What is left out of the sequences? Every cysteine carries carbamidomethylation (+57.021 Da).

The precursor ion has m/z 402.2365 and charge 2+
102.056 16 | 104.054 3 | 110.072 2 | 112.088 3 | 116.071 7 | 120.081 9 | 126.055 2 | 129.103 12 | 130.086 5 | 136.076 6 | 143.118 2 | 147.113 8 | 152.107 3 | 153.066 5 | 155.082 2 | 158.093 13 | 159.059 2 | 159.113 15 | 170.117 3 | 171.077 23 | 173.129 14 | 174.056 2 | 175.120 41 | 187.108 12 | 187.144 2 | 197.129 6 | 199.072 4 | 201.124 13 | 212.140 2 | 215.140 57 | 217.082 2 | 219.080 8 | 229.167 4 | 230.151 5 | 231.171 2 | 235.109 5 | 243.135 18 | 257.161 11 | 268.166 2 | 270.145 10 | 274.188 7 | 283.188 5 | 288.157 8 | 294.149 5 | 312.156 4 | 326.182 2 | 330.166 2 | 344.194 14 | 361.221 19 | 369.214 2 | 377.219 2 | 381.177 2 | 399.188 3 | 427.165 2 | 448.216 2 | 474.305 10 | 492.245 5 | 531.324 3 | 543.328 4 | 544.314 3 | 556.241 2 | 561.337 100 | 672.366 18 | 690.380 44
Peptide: LESLSVR
Certainty: 0.99
Mods: none | Theoretical neutral mass: 802.4549 Da | Error: +4.4 ppm | Explained intensity: 73% | Bonds covered: 6 of 6 | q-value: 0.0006 | From protein: Peptide chain release factor 1 (prfA, A0AA87NP85) | Position in protein: 5-11
Marked peaks: 102.056 (imm E), 112.088 (imm R-NH3), 158.093 (y1-NH3), 159.113 (internal SV-CO), 173.129 (internal SL-CO), 175.120 (y1), 187.108 (internal SV), 199.072 (internal ES-H2O), 201.124 (internal SL), 215.140 (a2), 217.082 (internal ES), 243.135 (b2), 257.161 (y2-NH3), 270.145 (internal SLS-H2O), 274.188 (y2), 288.157 (internal SLS), 312.156 (b3-H2O), 330.166 (b3), 344.194 (y3-NH3), 361.221 (y3), 474.305 (y4), 543.328 (y5-H2O), 544.314 (y5-NH3), 561.337 (y5), 672.366 (y6-H2O), 690.380 (y6)

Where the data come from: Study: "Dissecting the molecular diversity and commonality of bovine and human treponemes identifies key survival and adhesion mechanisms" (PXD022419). Conditions of this sample: organism: Treponema sp. T19; material: cell pellet. Digestion was done with trypsin. The instrument used was Q Exactive.